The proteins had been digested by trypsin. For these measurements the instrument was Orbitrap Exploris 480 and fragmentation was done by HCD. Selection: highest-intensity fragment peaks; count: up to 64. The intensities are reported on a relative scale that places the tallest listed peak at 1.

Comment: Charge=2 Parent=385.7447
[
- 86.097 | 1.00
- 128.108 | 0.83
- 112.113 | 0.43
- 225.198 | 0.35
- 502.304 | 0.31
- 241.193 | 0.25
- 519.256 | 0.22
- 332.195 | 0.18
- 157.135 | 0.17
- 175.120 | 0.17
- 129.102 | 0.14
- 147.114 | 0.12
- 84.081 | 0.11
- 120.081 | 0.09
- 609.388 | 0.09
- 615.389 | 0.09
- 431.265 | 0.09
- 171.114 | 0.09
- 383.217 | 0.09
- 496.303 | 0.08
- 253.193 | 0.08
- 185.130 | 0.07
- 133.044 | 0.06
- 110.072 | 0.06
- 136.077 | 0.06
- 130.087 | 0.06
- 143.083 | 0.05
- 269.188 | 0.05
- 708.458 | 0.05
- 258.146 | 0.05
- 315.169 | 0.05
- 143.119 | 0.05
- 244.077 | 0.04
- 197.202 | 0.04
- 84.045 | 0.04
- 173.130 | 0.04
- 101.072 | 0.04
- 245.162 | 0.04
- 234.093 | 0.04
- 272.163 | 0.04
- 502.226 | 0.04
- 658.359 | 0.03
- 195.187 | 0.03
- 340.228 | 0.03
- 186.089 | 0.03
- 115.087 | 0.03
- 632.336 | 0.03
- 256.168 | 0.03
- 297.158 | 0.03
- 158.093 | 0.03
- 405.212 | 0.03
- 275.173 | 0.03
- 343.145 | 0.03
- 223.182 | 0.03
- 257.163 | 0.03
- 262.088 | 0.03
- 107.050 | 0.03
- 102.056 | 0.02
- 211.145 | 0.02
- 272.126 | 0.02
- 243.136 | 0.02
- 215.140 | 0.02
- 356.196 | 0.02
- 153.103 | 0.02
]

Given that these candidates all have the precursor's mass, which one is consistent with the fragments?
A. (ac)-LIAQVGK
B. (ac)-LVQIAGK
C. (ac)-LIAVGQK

(C)
How many b and y ions does each candidate match? 6 for A, 4 for B and 8 for C.

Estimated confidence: very likely, 90%
Peak labels: immonium Q-NH3 at 84.045 | immonium K-NH3 at 84.081 | immonium L/I at 86.097 | immonium Q at 101.072 | a1 at 128.108 | y1-H2O at 129.102 | y1-NH3 at 130.087 | int(AV-CO) at 143.119 | y1 at 147.114 | int(IA-CO) at 157.135 | int(GQ-CO) at 158.093 | int(AV) at 171.114 | int(IA) at 185.130 | int(GQ) at 186.089 | a2 at 241.193 | y2-H2O at 257.163 | y2-NH3 at 258.146 | b2 at 269.188 | y2 at 275.173 | y3-NH3 at 315.169 | y3 at 332.195 | b3 at 340.228 | int(AVGQ) at 356.196 | y4 at 431.265 | y5 at 502.304 | y6 at 615.389